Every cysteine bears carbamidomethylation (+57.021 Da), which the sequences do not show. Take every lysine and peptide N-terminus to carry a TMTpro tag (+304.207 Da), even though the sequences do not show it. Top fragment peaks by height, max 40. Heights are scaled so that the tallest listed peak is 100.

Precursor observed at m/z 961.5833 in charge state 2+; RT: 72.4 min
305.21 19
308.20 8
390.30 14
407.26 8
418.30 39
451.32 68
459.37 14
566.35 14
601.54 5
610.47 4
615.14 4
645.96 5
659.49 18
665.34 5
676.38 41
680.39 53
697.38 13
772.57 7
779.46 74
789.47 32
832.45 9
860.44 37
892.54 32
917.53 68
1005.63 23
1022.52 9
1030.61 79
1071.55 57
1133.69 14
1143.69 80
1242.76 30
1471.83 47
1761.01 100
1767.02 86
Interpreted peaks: {"y1": 451.32, "y2": 566.35, "y3": 680.39, "y4": 779.46, "y5": 892.54, "y6": 1005.63, "y7": 1133.69, "b1": 418.30, "b3": 676.38, "b4": 789.47, "b5": 917.53, "b6": 1030.61, "b7": 1143.69, "b8": 1242.76, "b10": 1471.83, "a1": 390.30, "cleaved tag": 305.21}
Rank 1: IEELQLIVNDK
Conf.: 90%
Lower-ranked matches: none found
Chemical formula: C74[13C]14H150N16[15N]4O26; Calculated mass: 1921.1381 Da; Precursor mass error: +7.2 ppm; Explained intensity: 65%; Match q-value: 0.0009; Residues the ladder does not order: none

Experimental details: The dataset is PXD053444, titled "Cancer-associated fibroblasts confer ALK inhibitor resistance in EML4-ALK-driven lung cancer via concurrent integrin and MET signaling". Biological source: Homo sapiens. The sample: run type: fraction series; extract: whole proteome (no phospho-enrichment); tmt channels: vehicle (DMSO) or ALK inhibitor (AL1), monoculture or coculture with fibroblasts, 4 replicates each; fraction: 16. Enzyme used for proteolysis: trypsin. Measured on Q Exactive.